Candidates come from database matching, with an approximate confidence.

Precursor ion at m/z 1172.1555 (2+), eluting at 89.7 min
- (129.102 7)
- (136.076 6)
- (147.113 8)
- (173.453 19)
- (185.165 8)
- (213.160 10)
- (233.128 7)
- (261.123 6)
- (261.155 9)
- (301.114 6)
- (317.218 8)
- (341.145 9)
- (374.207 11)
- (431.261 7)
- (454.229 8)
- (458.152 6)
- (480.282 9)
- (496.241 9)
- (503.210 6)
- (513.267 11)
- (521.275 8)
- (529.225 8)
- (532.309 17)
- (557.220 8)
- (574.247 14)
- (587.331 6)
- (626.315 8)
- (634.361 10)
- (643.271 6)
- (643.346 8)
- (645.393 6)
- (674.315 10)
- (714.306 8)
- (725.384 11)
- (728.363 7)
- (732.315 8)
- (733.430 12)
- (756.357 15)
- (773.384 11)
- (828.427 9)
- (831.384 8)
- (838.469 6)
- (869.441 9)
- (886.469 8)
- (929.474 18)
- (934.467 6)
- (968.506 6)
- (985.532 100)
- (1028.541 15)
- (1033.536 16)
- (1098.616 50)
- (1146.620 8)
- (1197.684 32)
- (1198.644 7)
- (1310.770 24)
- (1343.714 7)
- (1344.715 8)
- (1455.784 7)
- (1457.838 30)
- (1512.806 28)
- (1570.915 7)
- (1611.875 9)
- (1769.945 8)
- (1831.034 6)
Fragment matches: 147.113 is y1 | 261.155 is y2 | 431.261 is y4 | 532.309 is y5 | 645.393 is y6 | 985.532 is y9 | 1098.616 is y10 | 1197.684 is y11 | 1310.770 is y12 | 1457.838 is y13 | 1570.915 is y14 | 1831.034 is y16 | 213.160 is b2 | 513.267 is b5 | 773.384 is b7 | 886.469 is b8 | 1033.536 is b9 | 1146.620 is b10 | 129.102 is y1-H2O | 968.506 is y9-NH3 | 496.241 is b5-NH3 | 756.357 is b7-NH3 | 869.441 is b8-NH3 | 185.165 is a2 | 233.128 is int. PY-CO | 261.123 is int. PY | 301.114 is int. ADN | 341.145 is int. PNE | 374.207 is int. PYL | 454.229 is int. IPNE | 521.275 is int. PYLF | 626.315 is int. PNEITA | 634.361 is int. PYLFL | 733.430 is int. PYLFLV | 136.076 is imm Y
Candidates:
1) IVADNPYLFLVIPNEITAVNK (confidence 99%)
Modified residues: none
Calculated monoisotopic mass: 2342.2886 Da
Error: +3.4 ppm
Explained intensity: 65%
Cleavages seen: 13 of 20
Organism: Sulfurospirillum multivorans
Order taken from the database: I1-V2, A3-N5, P6-Y7, P13-E15, A18-V19

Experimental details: Species in the dataset: Sulfurospirillum multivorans and Sulfurospirillum cavolei NBRC 109482. Conditions of this sample: material: cells; extract: crude extract, short SDS gel cleanup. The digest was prepared with trypsin. Run on Orbitrap Fusion, fragmented with HCD.